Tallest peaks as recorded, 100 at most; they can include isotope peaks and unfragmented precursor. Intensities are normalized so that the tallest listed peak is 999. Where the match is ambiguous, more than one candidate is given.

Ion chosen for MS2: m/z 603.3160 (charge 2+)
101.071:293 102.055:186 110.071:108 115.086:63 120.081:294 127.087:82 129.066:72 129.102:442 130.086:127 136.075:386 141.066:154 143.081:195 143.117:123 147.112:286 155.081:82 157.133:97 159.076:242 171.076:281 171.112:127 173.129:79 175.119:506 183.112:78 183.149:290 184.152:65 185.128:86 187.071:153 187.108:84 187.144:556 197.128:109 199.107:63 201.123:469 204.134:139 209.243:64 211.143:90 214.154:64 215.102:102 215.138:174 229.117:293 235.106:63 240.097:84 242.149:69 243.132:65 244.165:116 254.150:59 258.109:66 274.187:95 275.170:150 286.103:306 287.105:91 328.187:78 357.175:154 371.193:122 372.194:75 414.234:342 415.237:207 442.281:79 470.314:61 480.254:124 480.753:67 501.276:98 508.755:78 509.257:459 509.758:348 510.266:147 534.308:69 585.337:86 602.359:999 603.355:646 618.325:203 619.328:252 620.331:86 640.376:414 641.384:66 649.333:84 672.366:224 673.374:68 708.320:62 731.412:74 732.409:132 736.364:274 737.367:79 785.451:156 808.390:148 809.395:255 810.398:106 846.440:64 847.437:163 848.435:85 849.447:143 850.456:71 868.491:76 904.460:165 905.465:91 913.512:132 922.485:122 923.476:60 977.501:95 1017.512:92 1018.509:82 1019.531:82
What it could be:
1) VEQLSN(+0.98)M(+15.99)IVR (secure, 98%)
Mods: deamidation on N6 and oxidation on M7 | Elemental formula: C50H88N14O18S | Calculated mass: 1204.6122 Da | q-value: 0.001 | Protein: Transforming growth factor beta-1 proprotein (TGFB1, P01137) | Protein's organism: Homo sapiens | Neutral mass: 1204.617 Da | Residues the ladder does not order: V1-E2, M7-I8
Explained peaks: 175.119 y1 +R, 274.187 y2 +V, 534.308 y4 +M(+15.99)I, 649.333 y5 +N(+0.98), 736.364 y6 +S, 849.447 y7 +L, 977.501 y8 +Q, 229.117 b2 +VE, 357.175 b3 +Q, 585.337 y5-CH4SO, 672.366 y6-CH4SO, 785.451 y7-CH4SO, 913.512 y8-CH4SO, 480.254 y8-H2O++, 201.123 a2, 101.071 imm Q, 102.055 imm E, 480.753 y8-H2O++ M+1, 673.374 y6-CH4SO M+1, 737.367 y6 M+1, 850.456 y7 M+1

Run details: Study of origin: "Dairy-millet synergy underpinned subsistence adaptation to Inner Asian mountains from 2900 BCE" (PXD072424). Biological source: Homo sapiens. For digestion, trypsin was used. The measurements were made on Q Exactive HF.